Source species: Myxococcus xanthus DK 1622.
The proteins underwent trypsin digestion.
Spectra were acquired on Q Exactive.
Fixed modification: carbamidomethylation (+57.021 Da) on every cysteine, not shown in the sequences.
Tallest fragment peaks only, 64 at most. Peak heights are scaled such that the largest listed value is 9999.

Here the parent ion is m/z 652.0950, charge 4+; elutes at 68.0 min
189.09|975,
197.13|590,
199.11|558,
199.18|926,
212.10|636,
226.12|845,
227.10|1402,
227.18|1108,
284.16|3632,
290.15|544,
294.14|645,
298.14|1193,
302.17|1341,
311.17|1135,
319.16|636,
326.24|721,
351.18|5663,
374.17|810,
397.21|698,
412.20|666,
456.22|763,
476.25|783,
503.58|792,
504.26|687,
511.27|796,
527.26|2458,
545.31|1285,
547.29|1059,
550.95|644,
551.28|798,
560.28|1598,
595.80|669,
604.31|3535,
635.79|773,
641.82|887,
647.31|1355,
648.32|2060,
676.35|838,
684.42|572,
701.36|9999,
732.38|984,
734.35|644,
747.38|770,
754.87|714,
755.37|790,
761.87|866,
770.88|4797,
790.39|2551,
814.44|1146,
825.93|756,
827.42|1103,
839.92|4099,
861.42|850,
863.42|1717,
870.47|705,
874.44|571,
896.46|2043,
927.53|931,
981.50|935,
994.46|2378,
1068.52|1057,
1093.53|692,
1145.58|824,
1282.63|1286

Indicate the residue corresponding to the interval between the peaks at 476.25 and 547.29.
Observed difference: 71.04. Matching residue: alanine (A). Residue mass: 71.04.

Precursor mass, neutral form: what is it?
Result 2604.351 Da; calc: (m/z − 1.00728) × 4.

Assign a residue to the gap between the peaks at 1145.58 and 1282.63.
The gap amounts to 137.05; the matching residue is histidine (H) at residue mass 137.06.

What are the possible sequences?
PGAWVHPEATVHPEAVLLPGASVDR [0.99]

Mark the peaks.
mz,ion
290.15,y2
476.25,y4
547.29,y5
604.31,y6
701.36,y7
351.18,y7 2+
814.44,y8
927.53,y9
226.12,b3
412.20,b4
511.27,b5
648.32,b6
1145.58,b11
1282.63,b12
641.82,b12 2+
754.87,b14 2+
503.58,b14 3+
790.39,b15 2+
527.26,b15 3+
839.92,b16 2+
560.28,b16 3+
896.46,b17 2+
294.14,y6-NH3 2+
199.11,internal PE-CO
199.18,internal LL-CO
227.10,internal PE
227.18,internal LL
298.14,internal PEA
326.24,internal VLL
397.21,internal PEAV
755.37,b14 2+ 13C

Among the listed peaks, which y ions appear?
y2, y4, y5, y6, y7, y8 and y9.

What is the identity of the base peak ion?
Ion y7 is the peak at m/z 701.36: the last 7 residues (PGASVDR), charge 1+.

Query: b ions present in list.
b3, b4, b5, b6, b11, b12, b14, b15, b16 and b17.

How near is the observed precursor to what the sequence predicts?
From the calculated m/z, 652.0935, an error of +2.3 ppm follows.